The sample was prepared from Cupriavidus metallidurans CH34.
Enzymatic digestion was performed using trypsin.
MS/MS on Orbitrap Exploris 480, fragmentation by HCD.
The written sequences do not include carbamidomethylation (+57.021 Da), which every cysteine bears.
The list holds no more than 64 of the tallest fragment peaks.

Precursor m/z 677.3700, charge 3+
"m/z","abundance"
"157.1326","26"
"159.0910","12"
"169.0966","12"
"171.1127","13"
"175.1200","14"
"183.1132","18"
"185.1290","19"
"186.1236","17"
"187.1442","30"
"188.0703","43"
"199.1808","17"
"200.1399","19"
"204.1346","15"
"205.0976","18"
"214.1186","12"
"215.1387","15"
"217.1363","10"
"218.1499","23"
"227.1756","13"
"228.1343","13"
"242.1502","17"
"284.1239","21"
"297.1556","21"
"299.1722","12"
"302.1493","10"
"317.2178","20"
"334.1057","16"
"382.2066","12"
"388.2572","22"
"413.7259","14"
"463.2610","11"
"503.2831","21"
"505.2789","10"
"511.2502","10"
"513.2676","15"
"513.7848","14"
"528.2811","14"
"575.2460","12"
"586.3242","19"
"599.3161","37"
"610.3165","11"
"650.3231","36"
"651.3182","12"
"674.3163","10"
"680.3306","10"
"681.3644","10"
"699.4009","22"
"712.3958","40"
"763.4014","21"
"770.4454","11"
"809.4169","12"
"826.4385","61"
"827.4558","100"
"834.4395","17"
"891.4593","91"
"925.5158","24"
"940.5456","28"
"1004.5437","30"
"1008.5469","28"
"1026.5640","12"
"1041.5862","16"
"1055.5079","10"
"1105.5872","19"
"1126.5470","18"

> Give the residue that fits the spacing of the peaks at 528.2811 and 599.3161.
The spacing comes out at 71.0350. That corresponds to alanine (A), residue mass 71.0371.

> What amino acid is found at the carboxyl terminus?
That is lysine (K).

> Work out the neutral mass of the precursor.
Evaluating 3 × (m/z − 1.00728) gives 2029.088 Da.

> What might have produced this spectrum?
AKAEQALNVTLGAIM(+15.99)DAVAK
ID confidence: secure
Close rivals: none close

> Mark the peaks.
157.1326: int AL-CO
171.1127: int LG
183.1132: b2-NH3
185.1290: int AL
186.1236: int NV-CO
187.1442: int TL-CO
200.1399: b2
214.1186: int NV
215.1387: int TL
218.1499: y2
228.1343: int LN
242.1502: int LGA
299.1722: int ALN
317.2178: y3
334.1057: int M(+15.99)DA
382.2066: y7^2
388.2572: y4
413.7259: b8^2
463.2610: b9^2
503.2831: y5
505.2789: b10-NH3^2
511.2502: b5-NH3
513.7848: b10^2
528.2811: b5
586.3242: y6-CH4SO
599.3161: b6
650.3231: y6
699.4009: y7-CH4SO
712.3958: b7
763.4014: y7
770.4454: y8-CH4SO
809.4169: b8-NH3
826.4385: b8
834.4395: y8
891.4593: y9
925.5158: b9
940.5456: y10-CH4SO
1004.5437: y10
1008.5469: b10-H2O
1026.5640: b10
1105.5872: y11

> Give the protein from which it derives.
Histone-like DNA-binding protein (HU) (hup, Q1LHG6), residues 20 to 39.